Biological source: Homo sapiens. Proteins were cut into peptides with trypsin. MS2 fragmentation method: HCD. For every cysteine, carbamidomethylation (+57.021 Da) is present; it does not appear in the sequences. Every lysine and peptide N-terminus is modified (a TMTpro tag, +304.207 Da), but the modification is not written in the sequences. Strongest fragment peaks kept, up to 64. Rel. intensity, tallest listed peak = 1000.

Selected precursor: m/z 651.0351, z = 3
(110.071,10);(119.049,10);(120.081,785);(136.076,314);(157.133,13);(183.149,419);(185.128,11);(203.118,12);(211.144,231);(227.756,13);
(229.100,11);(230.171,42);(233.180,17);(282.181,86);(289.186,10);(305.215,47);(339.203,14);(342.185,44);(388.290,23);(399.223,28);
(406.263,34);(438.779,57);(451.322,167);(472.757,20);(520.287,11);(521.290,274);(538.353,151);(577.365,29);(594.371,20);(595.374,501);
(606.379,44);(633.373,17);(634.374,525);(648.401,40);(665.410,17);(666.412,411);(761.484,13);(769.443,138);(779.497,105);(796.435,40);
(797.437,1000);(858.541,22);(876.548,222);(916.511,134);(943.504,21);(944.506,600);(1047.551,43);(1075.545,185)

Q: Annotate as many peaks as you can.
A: 451.322 (y1 +K) | 538.353 (y2 +S) | 595.374 (y3 +G) | 666.412 (y4 +A) | 779.497 (y5 +L) | 876.548 (y6 +P) | 438.779 (y6^2) | 406.263 (b1 +T) | 521.290 (b2 +D) | 634.374 (b3 +L) | 797.437 (b4 +Y) | 944.506 (b5 +F) | 1075.545 (b6 +M) | 577.365 (y3-H2O) | 289.186 (y3-H2O^2) | 648.401 (y4-H2O) | 761.484 (y5-H2O) | 858.541 (y6-H2O) | 606.379 (a3) | 769.443 (a4) | 916.511 (a5) | 1047.551 (a6) | 157.133 (int LA-CO) | 183.149 (int PL-CO) | 185.128 (int LA) | 211.144 (int PL) | 229.100 (int MP) | 282.181 (int PLA) | 339.203 (int PLAG) | 342.185 (int MPL) | 120.081 (Imm-F) | 136.076 (Imm-Y) | 305.215 (intact tag)

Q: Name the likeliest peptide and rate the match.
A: TDLYFMPLAGSK (near certain, 99%)

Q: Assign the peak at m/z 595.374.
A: m/z 595.374 is identified as y3, representing the last 3 residues (GSK), charge 1+.